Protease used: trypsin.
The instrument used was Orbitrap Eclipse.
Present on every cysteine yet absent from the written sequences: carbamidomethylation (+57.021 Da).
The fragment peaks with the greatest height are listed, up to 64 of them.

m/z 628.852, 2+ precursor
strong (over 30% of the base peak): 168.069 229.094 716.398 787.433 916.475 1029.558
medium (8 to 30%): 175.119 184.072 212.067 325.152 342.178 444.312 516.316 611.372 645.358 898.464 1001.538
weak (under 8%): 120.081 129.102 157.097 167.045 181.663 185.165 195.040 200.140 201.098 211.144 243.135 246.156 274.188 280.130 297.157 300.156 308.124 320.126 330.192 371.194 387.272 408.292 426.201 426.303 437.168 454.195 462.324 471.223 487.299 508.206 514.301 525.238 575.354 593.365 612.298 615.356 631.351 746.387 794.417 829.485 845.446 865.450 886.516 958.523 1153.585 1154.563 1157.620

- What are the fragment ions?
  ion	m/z
a2	129.102
b2	157.097
y1	175.119
y2	246.156
b4	371.194
y4	487.299
y5	615.356
y6	716.398
y7	829.485
y8	886.516
b9	898.464
y9	1001.538
y11	1157.620

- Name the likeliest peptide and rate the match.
  - VGVN[+0.9840]GLTQQLAR 0.99

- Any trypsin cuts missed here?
  Count: 0.

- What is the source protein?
  Uncharacterized oxidoreductase Rv0769 (Rv0769, P9WGQ9), residues 158 to 169.